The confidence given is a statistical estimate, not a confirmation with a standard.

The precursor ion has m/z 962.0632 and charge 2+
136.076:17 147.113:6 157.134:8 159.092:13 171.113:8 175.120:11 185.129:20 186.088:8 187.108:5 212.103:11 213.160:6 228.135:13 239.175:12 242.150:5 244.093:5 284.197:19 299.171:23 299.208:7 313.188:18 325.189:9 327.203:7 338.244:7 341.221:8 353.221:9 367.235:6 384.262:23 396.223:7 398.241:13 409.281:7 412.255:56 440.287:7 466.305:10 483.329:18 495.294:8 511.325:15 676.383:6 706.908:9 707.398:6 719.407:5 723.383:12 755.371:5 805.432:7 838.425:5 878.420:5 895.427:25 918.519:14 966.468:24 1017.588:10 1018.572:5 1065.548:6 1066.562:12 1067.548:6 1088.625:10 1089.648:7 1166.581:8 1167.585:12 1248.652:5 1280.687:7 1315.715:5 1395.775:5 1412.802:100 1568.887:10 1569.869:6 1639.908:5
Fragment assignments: 147.113 is y1 +K, 676.383 is y6, 805.432 is y7 +E, 918.519 is y8 +L, 1017.588 is y9 +V, 1088.625 is y10 +A, 1412.802 is y13 +PNL, 706.908 is y13^2+, 1568.887 is y15 +GV, 1639.908 is y16 +A, 185.129 is b2 +AL, 284.197 is b3 +V, 412.255 is b5 +AG, 511.325 is b6 +V, 1395.775 is y13-NH3, 157.134 is a2, 384.262 is a5, 483.329 is a6, 228.135 is int VAG, 299.171 is int NLA, 325.189 is int PNL, 327.203 is int VAGV, 341.221 is int LVAG, 396.223 is int PNLA, 398.241 is int NLAV, 495.294 is int PNLAV
Best hit: ALVAGVPNLAVLETLDTVK (prob. 99%)
Modified residues: none; Mass error: +1.6 ppm; Backbone bonds with an ion: 11 of 18; Source protein: Pyridoxal phosphate homeostasis protein (Esi_0516_0006, D8LNZ4); Protein positions: 102-120; Organism: Ectocarpus siliculosus; Measured neutral mass: 1922.112 Da; Stretches of unproven order: A1-L2, P7-L9, T14-V18

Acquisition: Organism(s): Ectocarpus siliculosus. Sample details: strain: Ec32; material: histones from isolated nuclei; extract: acid-extracted histones, SDS-PAGE gel band, protease digest. The proteins had been digested by trypsin. MS2 spectra: HCD, acquired on Q Exactive HF-X.